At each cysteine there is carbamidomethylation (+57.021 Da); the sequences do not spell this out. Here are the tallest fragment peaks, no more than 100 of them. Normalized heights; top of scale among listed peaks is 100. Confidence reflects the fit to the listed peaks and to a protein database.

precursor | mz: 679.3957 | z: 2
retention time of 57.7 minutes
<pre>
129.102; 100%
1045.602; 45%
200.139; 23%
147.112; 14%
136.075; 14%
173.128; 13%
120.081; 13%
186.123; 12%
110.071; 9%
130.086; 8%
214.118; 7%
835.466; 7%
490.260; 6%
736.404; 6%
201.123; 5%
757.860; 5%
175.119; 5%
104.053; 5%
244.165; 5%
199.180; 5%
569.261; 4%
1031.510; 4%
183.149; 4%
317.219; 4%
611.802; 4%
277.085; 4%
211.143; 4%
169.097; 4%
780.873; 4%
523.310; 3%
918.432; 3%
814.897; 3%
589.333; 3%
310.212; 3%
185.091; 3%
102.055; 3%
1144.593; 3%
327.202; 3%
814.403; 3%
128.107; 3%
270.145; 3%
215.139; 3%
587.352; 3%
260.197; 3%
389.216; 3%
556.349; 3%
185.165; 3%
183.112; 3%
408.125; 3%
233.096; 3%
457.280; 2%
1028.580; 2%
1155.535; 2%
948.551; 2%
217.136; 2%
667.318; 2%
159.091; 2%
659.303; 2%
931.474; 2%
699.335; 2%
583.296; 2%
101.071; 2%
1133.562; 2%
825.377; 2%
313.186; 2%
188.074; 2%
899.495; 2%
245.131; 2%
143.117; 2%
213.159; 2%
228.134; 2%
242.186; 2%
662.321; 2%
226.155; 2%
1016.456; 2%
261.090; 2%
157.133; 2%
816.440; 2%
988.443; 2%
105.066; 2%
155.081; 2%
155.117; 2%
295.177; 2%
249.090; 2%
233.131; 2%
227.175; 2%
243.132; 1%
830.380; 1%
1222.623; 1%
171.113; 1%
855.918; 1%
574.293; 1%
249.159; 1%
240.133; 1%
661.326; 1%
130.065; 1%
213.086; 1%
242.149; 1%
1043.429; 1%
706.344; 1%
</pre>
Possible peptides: {"KKVAEVWAEAVK": 0.55, "something unlisted": 0.45}
Fragment annotation: 147.112 y1, 317.219 y3, 931.474 y8, 556.349 b5, 129.102 y1-H2O, 130.086 y1-NH3, 102.055 imm(E), 159.091 imm(W)

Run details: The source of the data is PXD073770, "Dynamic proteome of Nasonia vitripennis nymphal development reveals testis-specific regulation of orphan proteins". The material is from Nasonia vitripennis. Proteins were digested with trypsin. The instrument in this experiment was Q Exactive HF.